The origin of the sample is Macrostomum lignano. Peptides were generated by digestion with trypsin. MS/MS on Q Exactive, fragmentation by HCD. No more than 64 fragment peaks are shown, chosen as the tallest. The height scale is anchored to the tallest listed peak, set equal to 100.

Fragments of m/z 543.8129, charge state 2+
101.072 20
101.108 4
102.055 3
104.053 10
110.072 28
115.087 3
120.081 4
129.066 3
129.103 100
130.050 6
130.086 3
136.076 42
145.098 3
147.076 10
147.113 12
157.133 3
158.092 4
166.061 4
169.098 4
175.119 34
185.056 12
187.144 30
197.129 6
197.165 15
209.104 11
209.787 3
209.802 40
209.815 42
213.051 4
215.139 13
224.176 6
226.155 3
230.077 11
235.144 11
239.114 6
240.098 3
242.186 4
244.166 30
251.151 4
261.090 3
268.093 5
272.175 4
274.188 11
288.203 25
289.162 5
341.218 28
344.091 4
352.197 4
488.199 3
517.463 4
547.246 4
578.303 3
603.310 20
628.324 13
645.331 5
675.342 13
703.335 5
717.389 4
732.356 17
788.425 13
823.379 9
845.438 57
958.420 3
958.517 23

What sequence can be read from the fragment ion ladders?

Charge 2+ and m/z 543.8129 put the neutral mass of the precursor at 1085.611 Da.

We read the y series from the C-terminus, starting from water plus a proton (19.018):
y1 175.119: +156.101 = R
y2 288.203: +113.084 = L/I
y ion 603.310: +315.107 = a gap that may be E + W (this step gives no order)
y ion 732.356: +129.046 = E
y ion 845.438: +113.082 = L/I
y ion 958.517: +113.079 = L/I
Intact peptide (MH+) less the final y ion: 128.10 = K

That gives KLLE[315.107]LR; these steps do not settle the rest. Read L as L or I.

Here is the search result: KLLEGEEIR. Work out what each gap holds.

Gap 315.107 -> GEE (315.107)
Peptide mass: 1085.608 Da (calculated).

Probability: 99%
Ion assignments:
a1	101.108
imm(E)	102.055
y1-NH3	158.092
y1	175.119
b2-H2O	224.176
b2	242.186
y2	288.203
y5	603.310
y6	732.356
y7	845.438
y8	958.517